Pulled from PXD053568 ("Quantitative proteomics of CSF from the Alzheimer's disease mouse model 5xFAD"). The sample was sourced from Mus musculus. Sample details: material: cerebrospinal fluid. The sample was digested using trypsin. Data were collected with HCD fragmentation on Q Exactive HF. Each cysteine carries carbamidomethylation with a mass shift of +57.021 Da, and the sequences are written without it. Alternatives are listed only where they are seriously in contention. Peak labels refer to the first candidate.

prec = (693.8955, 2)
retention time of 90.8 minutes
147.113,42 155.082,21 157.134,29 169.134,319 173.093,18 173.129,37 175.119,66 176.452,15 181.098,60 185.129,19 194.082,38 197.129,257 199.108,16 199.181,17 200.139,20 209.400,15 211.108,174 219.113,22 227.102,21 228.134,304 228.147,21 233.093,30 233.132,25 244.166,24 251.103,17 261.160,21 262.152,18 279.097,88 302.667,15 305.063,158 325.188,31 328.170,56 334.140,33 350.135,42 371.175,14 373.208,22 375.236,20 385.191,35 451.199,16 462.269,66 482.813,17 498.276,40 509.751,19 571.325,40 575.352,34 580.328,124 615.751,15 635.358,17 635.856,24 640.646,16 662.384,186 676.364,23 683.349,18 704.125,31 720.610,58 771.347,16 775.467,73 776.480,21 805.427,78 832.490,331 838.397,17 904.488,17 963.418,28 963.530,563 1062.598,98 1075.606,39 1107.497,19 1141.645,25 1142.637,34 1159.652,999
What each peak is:
internal-PV-CO	169.134
y1	175.119
internal-PV	197.129
a2	200.139
b2-NH3	211.108
b2	228.134
y2	262.152
b3	325.188
internal-PVM	328.170
y3	375.236
internal-PVMG	385.191
y4	462.269
internal-PVMGI	498.276
y11-H2O(2+)	571.325
y5	575.352
y11(2+)	580.328
y12-H2O(2+)	635.358
y12-H2O(2+) isotope	635.856
y6	662.384
y7	775.467
y8	832.490
y9	963.530
y10	1062.598
y11-H2O	1141.645
y11	1159.652
Suggested sequence: VQPVMGISLSLSR
Certainty: very strong, 99%
Mods: none
Explained intensity: 74%
Protein: Transmembrane protein 132A (Tmem132a, Q922P8)
Position in protein: 636-648
Order taken from the database: V1-Q2